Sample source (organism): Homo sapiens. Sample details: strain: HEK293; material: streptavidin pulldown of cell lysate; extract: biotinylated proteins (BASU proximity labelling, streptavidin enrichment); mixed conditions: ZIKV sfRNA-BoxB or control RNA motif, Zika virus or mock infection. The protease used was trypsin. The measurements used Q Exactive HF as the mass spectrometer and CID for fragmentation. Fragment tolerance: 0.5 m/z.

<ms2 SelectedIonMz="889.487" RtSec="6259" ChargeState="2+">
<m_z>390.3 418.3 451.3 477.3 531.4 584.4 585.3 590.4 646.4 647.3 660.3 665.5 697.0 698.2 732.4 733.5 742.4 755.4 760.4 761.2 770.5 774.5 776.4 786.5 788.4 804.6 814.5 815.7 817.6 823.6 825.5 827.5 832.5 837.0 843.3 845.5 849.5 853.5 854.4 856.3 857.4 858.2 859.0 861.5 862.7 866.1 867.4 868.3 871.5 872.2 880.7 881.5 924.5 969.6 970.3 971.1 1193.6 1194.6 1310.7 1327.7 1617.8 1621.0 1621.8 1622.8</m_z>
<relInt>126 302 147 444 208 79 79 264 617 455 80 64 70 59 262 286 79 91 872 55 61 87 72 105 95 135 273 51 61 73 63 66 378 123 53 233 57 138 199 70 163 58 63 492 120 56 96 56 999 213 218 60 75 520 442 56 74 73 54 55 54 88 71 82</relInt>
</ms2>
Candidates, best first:
* [TMTpro]-YSEAVFYYK[TMTpro]: 0.50
Assigned peaks: y1 (451.3), y4 (924.5), y8 (1310.7), b4 (755.4), b5 (854.4), b8 (1327.7), y3-NH3 (760.4), precursor-H2O 2+ (880.7)